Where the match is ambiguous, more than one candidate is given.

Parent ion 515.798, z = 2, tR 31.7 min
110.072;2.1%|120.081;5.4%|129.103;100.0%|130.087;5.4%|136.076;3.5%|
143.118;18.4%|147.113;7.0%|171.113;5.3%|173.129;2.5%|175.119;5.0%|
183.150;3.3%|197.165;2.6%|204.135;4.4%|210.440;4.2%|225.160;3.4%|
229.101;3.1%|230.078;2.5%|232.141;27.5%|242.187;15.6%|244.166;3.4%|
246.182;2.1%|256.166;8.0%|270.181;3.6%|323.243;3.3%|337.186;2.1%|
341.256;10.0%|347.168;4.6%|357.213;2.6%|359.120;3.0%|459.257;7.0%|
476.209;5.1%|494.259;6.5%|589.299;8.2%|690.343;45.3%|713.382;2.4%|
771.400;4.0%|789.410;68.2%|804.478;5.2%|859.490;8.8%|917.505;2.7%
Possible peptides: {"LKVTLEDGR": "99%"}
PTMs: none; Formula: C44H79N13O15; Explained intensity: 49%; Bonds covered: 8 of 8; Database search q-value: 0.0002; Species: Clostridioides difficile
Peaks accounted for: {"175.12": "y1+", "225.16": "b2-NH3+", "232.14": "y2+", "242.19": "b2+", "323.24": "b3-H2O+", "341.26": "b3+", "347.17": "y3+", "459.26": "y8++", "476.21": "y4+", "589.30": "y5+", "690.34": "y6+", "771.40": "y7-H2O+", "789.41": "y7+", "917.51": "y8+"}

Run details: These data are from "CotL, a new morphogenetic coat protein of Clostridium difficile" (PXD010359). Sample species: Clostridioides difficile 630. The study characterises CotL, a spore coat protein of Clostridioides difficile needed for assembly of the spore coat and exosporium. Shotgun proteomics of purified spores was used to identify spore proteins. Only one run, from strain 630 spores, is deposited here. Conditions of this sample: strain: 630; material: spores; extract: total spore proteins, urea 8 M. Enzymatic digestion was performed using trypsin. Spectra were recorded on Q Exactive HF using HCD fragmentation.